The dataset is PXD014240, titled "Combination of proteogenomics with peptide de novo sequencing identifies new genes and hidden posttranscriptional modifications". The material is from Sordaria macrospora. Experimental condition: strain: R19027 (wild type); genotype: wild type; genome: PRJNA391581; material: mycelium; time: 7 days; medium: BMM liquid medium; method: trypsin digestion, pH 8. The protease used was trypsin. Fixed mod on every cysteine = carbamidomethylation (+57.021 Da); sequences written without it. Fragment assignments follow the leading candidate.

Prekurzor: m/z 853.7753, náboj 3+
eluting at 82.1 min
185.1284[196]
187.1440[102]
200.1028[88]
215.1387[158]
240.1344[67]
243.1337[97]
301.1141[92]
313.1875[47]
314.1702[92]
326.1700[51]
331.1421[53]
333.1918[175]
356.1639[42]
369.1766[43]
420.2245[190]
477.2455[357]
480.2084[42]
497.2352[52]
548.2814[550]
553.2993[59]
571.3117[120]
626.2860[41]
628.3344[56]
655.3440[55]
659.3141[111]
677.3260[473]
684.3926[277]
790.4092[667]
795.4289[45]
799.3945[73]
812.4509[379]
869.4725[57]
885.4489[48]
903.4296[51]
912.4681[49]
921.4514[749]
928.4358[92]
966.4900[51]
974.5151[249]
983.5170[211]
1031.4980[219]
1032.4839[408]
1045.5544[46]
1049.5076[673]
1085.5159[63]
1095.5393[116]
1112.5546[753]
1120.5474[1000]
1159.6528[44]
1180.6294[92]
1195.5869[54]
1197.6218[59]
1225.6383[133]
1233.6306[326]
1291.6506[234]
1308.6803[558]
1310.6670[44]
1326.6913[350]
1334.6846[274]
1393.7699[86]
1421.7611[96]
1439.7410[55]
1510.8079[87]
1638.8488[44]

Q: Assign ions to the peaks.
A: {"y(2)": 333.19, "y(3)": 420.22, "y(4)": 477.25, "y(5)": 548.28, "y(6)": 677.33, "y(7)": 790.41, "y(8)": 921.45, "y(9)": 1049.51, "y(10)": 1120.55, "y(11)": 1233.63, "y(12)": 1334.68, "b(2)": 185.13, "b(3)": 314.17, "b(5)": 571.31, "b(6)": 684.39, "b(7)": 812.45, "b(8)": 869.47, "b(9)": 983.52, "b(10)": 1112.55, "b(11)": 1225.64, "b(12)": 1326.69, "b(14)": 1510.81, "y(6)-H2O": 659.31, "y(9)-H2O": 1031.50, "y(9)-NH3": 1032.48, "b(5)-H2O": 553.30, "b(7)-NH3": 795.43, "b(9)-NH3": 966.49, "b(10)-NH3": 1095.54, "b(12)-H2O": 1308.68, "b(13)-H2O": 1421.76, "internal LT-CO": 187.14, "internal AQ": 200.10, "internal LT": 215.14, "internal LE": 243.13, "internal GNE": 301.11, "internal LAQ": 313.19, "internal AQM": 331.14}

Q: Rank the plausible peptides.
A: ALEKELQGNELTLAQMLEAGSWK
Chance of being right: 0.99
Not ruled out: none close

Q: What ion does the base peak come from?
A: m/z 1120.5474 is due to y(10), that is, the last 10 residues (AQMLEAGSWK), charge 1+.

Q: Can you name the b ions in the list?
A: b2, b3, b5, b6, b7, b8, b9, b10, b11, b12 and b14.

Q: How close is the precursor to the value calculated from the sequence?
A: That is an error of -0.4 ppm, since the calculated m/z is 853.7756.